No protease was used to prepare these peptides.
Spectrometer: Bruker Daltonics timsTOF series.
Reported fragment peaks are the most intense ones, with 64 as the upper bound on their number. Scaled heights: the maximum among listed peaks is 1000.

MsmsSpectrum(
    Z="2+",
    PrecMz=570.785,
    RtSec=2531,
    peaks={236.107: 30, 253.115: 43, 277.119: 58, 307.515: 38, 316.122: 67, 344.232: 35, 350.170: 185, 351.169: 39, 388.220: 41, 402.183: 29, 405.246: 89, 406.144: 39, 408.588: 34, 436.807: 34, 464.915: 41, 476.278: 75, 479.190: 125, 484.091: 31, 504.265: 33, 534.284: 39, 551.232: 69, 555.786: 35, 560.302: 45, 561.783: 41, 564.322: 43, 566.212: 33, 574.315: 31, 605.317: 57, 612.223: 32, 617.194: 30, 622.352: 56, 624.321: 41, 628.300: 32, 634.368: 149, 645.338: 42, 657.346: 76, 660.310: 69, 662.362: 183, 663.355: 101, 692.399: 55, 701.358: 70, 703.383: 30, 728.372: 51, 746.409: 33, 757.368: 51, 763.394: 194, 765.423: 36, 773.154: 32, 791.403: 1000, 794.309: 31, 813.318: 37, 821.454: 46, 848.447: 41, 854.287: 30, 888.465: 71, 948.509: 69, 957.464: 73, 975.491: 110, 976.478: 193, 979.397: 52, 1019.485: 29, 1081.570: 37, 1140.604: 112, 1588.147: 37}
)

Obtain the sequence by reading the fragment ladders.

The 2+ precursor at m/z 570.785 corresponds to a neutral mass of 1139.555 Da.

b ions: N-terminus first, starting mass one proton (1.007):
b ion 405.246: +404.239 = unidentified residues
b ion 476.278: +71.032 = A
b ion 662.362: +186.084 = W
b ion 791.403: +129.041 = E
b ion 888.465: +97.062 = P
b ion 975.491: +87.026 = S
Last b -> MH+ - H2O (whole peptide): 147.06 = F

Result: (404.239 Da)AWEPSF, incomplete where a mass is shown.

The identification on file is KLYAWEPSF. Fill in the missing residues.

The gap of 404.239 is KLY, calculated 404.242.
Total: 1139.565 Da calculated, 1139.555 Da from the precursor.

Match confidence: 99%
Explained peaks: 253.115 (y2), 350.170 (y3), 405.246 (b3), 476.278 (b4), 662.362 (b5), 791.403 (b6), 888.465 (b7), 975.491 (b8), 388.220 (b3-NH3), 645.338 (b5-NH3), 957.464 (b8-H2O), 634.368 (a5), 561.783 (precursor-H2O^2), 316.122 (int(WE)), 351.169 (y3 isotope), 663.355 (b5 isotope)